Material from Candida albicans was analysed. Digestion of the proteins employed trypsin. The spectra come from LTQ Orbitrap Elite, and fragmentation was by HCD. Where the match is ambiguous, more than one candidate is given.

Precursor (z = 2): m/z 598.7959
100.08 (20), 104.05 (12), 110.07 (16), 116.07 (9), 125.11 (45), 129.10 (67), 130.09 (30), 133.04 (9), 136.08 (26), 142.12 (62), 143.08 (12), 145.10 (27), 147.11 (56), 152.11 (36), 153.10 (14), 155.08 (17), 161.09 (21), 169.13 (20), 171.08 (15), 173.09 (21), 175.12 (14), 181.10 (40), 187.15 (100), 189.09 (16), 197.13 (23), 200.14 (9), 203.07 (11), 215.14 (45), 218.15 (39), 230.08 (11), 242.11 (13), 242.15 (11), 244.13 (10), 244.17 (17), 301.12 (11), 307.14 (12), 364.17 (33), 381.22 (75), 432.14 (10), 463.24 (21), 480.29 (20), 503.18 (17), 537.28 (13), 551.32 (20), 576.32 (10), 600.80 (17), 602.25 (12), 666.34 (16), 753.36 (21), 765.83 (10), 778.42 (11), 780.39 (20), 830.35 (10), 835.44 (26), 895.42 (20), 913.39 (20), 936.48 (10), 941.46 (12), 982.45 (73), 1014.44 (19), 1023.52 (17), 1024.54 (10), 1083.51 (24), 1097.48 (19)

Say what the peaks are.
y1 +K at 147.11, y2 +A at 218.15, y3 +Y at 381.22, y4 +V at 480.29, y5 +A at 551.32, y6 +D at 666.34, y7 +N at 780.39, y8 +D at 895.42, y9 +S at 982.45, y10 +T at 1083.51, b2 +LT at 215.14, y1-H2O at 129.10, y1-NH3 at 130.09, y2-H2O at 200.14, b2-H2O at 197.13, a2 at 187.15, internal NDA at 301.12, internal SDND at 432.14, imm. Y at 136.08

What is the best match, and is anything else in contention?
LTSDNDAVYAK, probability 0.99
Probably mixed in: ATSTGTTIVGC[Carbamidomethyl]K (2+), giving b2 at 173.09, y2 at 307.14, y3 at 364.17, y4 at 463.24, y5 at 576.32, y7 at 778.42, y8 at 835.44, y9 at 936.48, y10 at 1023.52